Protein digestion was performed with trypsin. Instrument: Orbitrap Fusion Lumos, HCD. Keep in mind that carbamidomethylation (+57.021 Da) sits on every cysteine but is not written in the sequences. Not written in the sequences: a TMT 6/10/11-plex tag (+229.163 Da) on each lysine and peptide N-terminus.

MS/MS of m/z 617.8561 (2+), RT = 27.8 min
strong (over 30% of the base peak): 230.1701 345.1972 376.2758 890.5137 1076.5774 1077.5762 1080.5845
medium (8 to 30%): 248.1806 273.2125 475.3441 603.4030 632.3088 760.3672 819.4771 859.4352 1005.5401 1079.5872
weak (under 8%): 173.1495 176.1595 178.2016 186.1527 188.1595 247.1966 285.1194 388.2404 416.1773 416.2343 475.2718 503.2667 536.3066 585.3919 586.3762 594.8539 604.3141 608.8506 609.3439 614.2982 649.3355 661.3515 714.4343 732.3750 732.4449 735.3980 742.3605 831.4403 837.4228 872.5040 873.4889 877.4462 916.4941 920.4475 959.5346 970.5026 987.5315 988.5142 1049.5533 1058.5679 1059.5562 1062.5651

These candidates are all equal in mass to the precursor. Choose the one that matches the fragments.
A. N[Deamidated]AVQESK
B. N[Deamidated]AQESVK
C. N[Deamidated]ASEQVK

C
Matching b and y ions: 6 for A, 8 for B and 12 for C.

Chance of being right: 99%
Annotation: 230.1701 = cleaved tag, 345.1972 = b1, 376.2758 = y1, 388.2404 = a2, 416.1773 = int(ASEQ), 416.2343 = b2, 475.2718 = a3, 475.3441 = y2, 503.2667 = b3, 585.3919 = y3-H2O, 586.3762 = y3-NH3, 603.4030 = y3, 604.3141 = a4, 608.8506 = precursor-H2O++, 609.3439 = precursor-NH3++, 614.2982 = b4-H2O, 632.3088 = b4, 714.4343 = y4-H2O, 732.3750 = a5, 732.4449 = y4, 742.3605 = b5-H2O, 760.3672 = b5, 819.4771 = y5, 831.4403 = a6, 859.4352 = b6, 872.5040 = y6-H2O, 873.4889 = y6-NH3, 890.5137 = y6